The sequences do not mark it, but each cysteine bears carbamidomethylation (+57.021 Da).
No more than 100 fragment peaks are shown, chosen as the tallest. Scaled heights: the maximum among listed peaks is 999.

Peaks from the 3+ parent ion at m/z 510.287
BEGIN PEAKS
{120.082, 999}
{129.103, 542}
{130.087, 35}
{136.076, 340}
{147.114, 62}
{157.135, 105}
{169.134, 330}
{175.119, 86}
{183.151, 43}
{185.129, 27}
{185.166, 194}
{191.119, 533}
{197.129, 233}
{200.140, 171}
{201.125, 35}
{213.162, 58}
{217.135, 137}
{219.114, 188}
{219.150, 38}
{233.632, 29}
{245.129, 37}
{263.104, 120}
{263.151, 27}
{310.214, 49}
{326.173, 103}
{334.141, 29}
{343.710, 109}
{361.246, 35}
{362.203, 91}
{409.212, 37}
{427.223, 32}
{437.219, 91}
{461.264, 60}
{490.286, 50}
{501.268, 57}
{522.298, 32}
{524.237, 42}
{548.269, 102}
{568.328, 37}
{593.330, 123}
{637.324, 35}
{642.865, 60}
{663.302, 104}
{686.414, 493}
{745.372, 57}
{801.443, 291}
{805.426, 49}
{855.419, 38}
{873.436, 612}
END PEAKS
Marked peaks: 120.08 = immonium F; 873.44 = y9; 129.10 = y1-H2O; 200.14 = y2-H2O; 217.14 = a2; 593.33 = y12 2+; 663.30 = y7; 326.17 = internal PLD; 548.27 = y6; 362.20 = y4; 437.22 = y9 2+; 147.11 = y1; 461.26 = y14 3+; 642.87 = y13 2+; 501.27 = y10 2+; 310.21 = internal PVI; 855.42 = y9-H2O; 245.13 = b2; 201.13 = y2-NH3; 130.09 = y1-NH3
Sequence: FPVIAKPLDADGSAK
Assignment confidence: 99%
Calculated monoisotopic mass: 1527.8297 Da
Share of listed intensity explained: 49%
Bonds covered: 9 of 14
Organism: Arabidopsis thaliana
Neutral mass: 1527.839 Da
Residues whose order the peaks leave open: I4-A5, P7-L8, A10-D11, G12-A14

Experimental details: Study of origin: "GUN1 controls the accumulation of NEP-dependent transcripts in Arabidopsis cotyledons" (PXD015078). The origin of the sample is Arabidopsis thaliana. Soluble protein extracts from 6-day-old seedlings grown on plates with or without the plastid translation inhibitor lincomycin were analysed by DDA proteomics to find chloroplast transit peptide fragments. Wild type and gun1 mutants were compared; the runs here are wild type (Col-0) only. enzyme=trypsin. Tandem mass spectra were obtained on Q Exactive.